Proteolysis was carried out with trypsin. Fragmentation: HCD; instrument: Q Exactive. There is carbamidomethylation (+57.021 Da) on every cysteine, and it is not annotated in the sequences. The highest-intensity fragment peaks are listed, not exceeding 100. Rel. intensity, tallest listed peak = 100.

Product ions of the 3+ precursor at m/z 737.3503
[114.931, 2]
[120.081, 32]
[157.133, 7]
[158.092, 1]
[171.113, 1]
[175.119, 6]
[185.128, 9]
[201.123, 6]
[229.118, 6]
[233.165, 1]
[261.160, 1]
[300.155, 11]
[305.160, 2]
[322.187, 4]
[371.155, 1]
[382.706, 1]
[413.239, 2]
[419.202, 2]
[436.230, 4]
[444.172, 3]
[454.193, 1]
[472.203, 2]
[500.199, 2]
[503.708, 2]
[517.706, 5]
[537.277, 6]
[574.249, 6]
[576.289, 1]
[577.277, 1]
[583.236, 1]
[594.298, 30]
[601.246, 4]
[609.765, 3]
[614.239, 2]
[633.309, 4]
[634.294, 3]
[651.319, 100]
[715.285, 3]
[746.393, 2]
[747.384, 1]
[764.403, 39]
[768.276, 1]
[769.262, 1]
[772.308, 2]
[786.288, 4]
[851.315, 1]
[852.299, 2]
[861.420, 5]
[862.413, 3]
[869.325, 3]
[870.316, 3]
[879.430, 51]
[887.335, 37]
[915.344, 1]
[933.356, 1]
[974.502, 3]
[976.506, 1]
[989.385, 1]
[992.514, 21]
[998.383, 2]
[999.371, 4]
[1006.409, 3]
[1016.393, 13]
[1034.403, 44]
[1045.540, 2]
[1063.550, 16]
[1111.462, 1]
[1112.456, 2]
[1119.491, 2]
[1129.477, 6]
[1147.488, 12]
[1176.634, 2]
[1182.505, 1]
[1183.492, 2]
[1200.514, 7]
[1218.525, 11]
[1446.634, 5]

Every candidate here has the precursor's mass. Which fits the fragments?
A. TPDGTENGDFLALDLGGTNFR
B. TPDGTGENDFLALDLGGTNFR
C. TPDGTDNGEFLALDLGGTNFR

TPDGTENGDFLALDLGGTNFR, candidate A.

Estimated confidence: 99%
Fragment matches: 120.08 (imm(F)), 157.13 (int LA-CO), 158.09 (y1-NH3), 171.11 (a2), 175.12 (y1), 185.13 (int LA), 201.12 (int LD-CO), 229.12 (int LD), 233.17 (int FL-CO), 261.16 (int FL), 300.16 (int ALD), 305.16 (y2-NH3), 322.19 (y2), 371.16 (b4), 382.71 (y7²⁺), 413.24 (int LALD), 419.20 (y3-NH3), 436.23 (y3), 454.19 (b5-H2O), 472.20 (b5), 500.20 (int PDGTE), 537.28 (y4), 576.29 (y5-H2O), 577.28 (y5-NH3), 583.24 (b6-H2O), 594.30 (y5), 601.25 (b6), 614.24 (int PDGTEN), 633.31 (y6-H2O), 634.29 (y6-NH3), 651.32 (y6), 715.29 (b7), 746.39 (y7-H2O), 764.40 (y7), 772.31 (b8), 861.42 (y8-H2O), 869.33 (b9-H2O), 870.32 (b9-NH3), 879.43 (y8), 887.34 (b9), 974.50 (y9-H2O), 992.51 (y9), 1006.41 (a10), 1016.39 (b10-H2O), 1034.40 (b10), 1045.54 (y10-H2O), 1063.55 (y10), 1119.49 (a11), 1129.48 (b11-H2O), 1147.49 (b11), 1176.63 (y11), 1200.51 (b12-H2O), 1218.53 (b12), 1446.63 (b14)